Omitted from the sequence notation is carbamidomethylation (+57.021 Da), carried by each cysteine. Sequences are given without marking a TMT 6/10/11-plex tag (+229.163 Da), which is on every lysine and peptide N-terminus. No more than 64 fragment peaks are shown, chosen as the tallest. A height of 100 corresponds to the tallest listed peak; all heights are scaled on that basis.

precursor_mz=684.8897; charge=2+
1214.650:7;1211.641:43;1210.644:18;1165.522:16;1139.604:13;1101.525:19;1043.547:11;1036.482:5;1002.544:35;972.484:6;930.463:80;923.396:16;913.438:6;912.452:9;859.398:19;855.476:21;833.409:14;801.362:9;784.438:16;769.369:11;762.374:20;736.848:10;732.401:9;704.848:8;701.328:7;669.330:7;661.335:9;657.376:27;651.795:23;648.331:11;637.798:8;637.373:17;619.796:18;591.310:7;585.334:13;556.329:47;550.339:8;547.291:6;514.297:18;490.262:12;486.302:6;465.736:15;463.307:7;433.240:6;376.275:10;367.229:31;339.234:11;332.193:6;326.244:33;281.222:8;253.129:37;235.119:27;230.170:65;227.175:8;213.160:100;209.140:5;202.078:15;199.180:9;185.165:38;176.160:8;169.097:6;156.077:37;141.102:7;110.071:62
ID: HFAFSSSK
Conf.: 99%
Modifications: only the fixed ones
Precursor error: +3.3 ppm
Share of listed intensity explained: 27%
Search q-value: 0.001
Precursor neutral mass: 1367.765 Da
Peak labels:
230.170	cleaved tag
110.071	H immonium
1002.544	y7
367.229	b1
855.476	y6
514.297	b2
637.373	y4
784.438	y5
585.334	b3
339.234	a1
376.275	y1
732.401	b4
550.339	y3
463.307	y2
486.302	a2

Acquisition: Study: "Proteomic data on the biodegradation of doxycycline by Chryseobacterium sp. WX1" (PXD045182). Sample origin: Chryseobacterium sp. P567. Conditions of this sample: strain: WX1; material: cells; time: 24 h; medium: doxycycline degradation medium. Protein cleavage by trypsin. Spectra were recorded on Orbitrap Exploris 480 using HCD fragmentation.